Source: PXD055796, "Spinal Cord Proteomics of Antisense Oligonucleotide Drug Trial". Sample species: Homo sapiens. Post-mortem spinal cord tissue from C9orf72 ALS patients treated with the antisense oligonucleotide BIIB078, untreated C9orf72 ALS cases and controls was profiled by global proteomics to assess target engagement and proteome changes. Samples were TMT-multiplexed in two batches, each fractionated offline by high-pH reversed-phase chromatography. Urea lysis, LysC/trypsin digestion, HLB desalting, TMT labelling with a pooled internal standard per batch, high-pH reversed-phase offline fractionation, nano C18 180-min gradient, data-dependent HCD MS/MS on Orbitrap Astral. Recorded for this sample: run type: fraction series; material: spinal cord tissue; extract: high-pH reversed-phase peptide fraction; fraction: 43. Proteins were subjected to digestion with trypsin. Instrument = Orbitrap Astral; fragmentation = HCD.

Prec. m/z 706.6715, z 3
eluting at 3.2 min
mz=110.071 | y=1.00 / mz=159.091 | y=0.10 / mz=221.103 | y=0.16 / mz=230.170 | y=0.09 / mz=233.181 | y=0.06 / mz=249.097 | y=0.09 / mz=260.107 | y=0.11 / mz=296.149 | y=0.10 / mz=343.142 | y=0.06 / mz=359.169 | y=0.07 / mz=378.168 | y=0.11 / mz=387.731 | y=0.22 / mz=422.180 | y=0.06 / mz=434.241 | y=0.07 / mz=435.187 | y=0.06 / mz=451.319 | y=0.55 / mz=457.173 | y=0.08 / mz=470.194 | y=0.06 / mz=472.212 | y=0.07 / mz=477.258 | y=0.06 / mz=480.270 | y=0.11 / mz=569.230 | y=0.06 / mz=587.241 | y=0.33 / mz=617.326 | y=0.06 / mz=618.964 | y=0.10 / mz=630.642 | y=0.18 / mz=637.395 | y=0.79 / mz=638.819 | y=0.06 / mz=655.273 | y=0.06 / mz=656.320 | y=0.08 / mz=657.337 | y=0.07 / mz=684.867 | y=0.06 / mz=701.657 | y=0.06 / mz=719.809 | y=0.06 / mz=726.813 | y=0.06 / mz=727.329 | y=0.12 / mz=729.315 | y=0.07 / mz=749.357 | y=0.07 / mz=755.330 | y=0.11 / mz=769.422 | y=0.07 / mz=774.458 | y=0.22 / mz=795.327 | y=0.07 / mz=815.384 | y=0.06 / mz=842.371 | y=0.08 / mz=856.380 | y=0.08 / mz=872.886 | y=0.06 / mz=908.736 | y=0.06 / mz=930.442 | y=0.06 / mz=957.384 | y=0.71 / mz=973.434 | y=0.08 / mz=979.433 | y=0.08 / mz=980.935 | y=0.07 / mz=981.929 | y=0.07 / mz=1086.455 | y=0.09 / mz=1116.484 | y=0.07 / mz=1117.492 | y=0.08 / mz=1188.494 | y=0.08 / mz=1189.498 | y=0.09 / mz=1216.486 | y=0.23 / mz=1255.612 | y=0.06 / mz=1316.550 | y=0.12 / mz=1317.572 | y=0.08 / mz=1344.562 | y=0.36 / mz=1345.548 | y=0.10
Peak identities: 451.319 -> y(1), 637.395 -> y(2), 774.458 -> y(3), 387.731 -> y(3)++, 638.819 -> y(7)++, 630.642 -> y(13)+++, 472.212 -> b(4), 587.241 -> b(5), 755.330 -> b(7), 378.168 -> b(7)++, 842.371 -> b(8), 957.384 -> b(9), 1216.486 -> b(11), 1344.562 -> b(12), 815.384 -> y(11)-NH3++, 569.230 -> b(5)-H2O, 470.194 -> b(9)-H2O++, 1188.494 -> a(11), 1316.550 -> a(12), 260.107 -> internal QM, 359.169 -> internal DSR, 110.071 -> immonium H, 159.091 -> immonium W, 1189.498 -> a(11) isotope
Top hit: [Acetyl]-ADSRDPASDQMQHWK[TMTpro]
Match confidence: 99%
Intensity explained: 66% | From protein: Catalase (CAT, P04040) | Taxon: Homo sapiens | Precursor neutral mass: 2116.993 Da | Stretches of unproven order: A1-D2, S3-R4, P6-A7, Q10-M11